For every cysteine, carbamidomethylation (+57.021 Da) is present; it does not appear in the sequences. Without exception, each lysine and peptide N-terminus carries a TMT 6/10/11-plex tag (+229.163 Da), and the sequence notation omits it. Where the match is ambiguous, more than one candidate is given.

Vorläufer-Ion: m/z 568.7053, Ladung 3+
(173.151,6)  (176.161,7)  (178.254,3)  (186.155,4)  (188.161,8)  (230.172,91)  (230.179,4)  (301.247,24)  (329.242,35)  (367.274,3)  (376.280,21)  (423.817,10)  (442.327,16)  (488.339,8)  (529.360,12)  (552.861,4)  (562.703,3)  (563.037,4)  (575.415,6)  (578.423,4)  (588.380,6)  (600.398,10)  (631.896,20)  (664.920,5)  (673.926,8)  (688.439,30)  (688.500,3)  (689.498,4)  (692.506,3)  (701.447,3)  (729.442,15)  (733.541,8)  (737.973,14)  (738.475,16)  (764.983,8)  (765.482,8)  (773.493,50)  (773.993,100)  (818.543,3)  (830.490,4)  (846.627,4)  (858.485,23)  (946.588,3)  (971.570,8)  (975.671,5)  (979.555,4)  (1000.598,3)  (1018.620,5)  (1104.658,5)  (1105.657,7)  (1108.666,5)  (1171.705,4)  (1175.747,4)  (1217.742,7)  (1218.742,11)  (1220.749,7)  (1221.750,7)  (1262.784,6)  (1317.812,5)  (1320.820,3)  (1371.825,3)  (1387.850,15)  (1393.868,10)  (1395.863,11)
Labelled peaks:
m/z 376.280: y1 +K
m/z 733.541: y2 +K
m/z 367.274: y2 2+
m/z 846.627: y3 +I
m/z 423.817: y3 2+
m/z 975.671: y4 +E
m/z 488.339: y4 2+
m/z 552.861: y5 2+ +E
m/z 1175.747: y6 +A
m/z 588.380: y6 2+
m/z 1262.784: y7 +S
m/z 631.896: y7 2+
m/z 688.439: y8 2+ +L
m/z 329.242: b1 +V
m/z 442.327: b2 +L
m/z 529.360: b3 +S
m/z 600.398: b4 +A
m/z 729.442: b5 +E
m/z 858.485: b6 +E
m/z 971.570: b7 +I
m/z 664.920: b8 2+ +K
m/z 301.247: a1
m/z 701.447: a5
m/z 830.490: a6
m/z 562.703: precursor-H2O 3+
m/z 563.037: precursor-NH3 3+
m/z 230.172: cleaved tag
Peptide: VLSAEEIKK
Confidence in the match: 99%
PTMs: only the fixed ones
Precursor mass error: +8.2 ppm
Bonds covered: 8 of 8
Species: Desulfitobacterium hafniense
Stretches of unproven order: none

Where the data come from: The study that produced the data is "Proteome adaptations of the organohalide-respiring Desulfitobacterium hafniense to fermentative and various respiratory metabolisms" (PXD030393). Organism: Desulfitobacterium hafniense DCB-2. Recorded for this sample: strain: DCB-2; material: cells; extract: OFF-Gel peptide fraction; fraction: 07. Protease used: trypsin. How were the spectra acquired? On Orbitrap Fusion Lumos, using HCD.